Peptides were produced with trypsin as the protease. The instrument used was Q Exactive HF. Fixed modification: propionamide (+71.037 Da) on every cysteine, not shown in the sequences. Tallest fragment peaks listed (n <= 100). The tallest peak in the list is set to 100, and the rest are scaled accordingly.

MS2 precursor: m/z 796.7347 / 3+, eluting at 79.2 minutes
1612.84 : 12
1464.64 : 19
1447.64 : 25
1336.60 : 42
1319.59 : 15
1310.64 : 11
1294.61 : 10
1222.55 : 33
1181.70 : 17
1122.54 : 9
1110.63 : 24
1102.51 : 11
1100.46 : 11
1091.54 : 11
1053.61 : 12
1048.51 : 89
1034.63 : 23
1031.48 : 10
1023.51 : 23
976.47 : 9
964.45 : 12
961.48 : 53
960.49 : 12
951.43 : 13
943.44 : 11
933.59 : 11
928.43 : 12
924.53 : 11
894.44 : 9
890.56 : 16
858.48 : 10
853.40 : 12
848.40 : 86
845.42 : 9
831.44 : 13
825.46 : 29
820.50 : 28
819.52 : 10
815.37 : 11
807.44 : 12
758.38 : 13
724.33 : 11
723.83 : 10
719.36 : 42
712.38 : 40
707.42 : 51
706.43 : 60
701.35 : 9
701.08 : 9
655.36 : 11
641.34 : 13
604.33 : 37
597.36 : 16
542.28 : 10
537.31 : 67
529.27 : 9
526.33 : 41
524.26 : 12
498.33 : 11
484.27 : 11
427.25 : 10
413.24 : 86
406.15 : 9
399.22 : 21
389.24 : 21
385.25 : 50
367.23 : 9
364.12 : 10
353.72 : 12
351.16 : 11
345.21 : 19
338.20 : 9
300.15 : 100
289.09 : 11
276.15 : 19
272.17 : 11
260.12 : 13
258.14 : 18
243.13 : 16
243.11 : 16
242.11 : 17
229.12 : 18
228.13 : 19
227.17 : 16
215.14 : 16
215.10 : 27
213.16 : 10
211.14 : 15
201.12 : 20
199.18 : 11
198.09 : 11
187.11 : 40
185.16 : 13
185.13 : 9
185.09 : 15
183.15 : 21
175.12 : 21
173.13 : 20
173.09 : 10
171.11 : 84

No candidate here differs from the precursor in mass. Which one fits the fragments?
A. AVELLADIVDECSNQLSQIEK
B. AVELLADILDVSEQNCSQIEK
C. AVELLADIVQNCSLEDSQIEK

C - AVELLADIVQNCSLEDSQIEK. Matched b and y ions by option: 12 for A, 10 for B and 18 for C.

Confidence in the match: almost certain, 99%
Annotated peaks: [(300.15, "b3"), (1048.51, "y9"), (848.40, "y7"), (413.24, "b4"), (171.11, "b2"), (961.48, "y8"), (1336.60, "y11"), (719.36, "y6"), (526.33, "b5"), (712.38, "b7"), (604.33, "y5"), (1222.55, "y10"), (825.46, "b8"), (1447.64, "y12-NH3"), (389.24, "y3"), (399.22, "int ADIV"), (173.13, "int SL-CO"), (201.12, "int SL"), (228.13, "int VQ"), (276.15, "y2"), (1464.64, "y12"), (229.12, "int VE"), (258.14, "y2-H2O"), (243.13, "int EL"), (215.14, "int EL-CO"), (227.17, "int LL"), (243.11, "int QN"), (597.36, "b6"), (1319.59, "y11-NH3"), (185.16, "int IV-CO"), (199.18, "int LL-CO"), (724.33, "y12-NH3(2+)"), (289.09, "int NC"), (498.33, "a5"), (924.53, "b9"), (427.25, "int ELLA"), (723.83, "y12-H2O(2+)"), (213.16, "int IV"), (1031.48, "y9-NH3"), (701.35, "y6-H2O"), (185.13, "int LA")]
Probable second peptide in the scan: TTGIVMDSGDGVTHTVPIYEGYALPHAILR/4 at m/z 796.66, with y1 175.12, b3 260.12, y6 706.43, y7 819.52, y8 890.56, y9 1053.61, y10 1110.63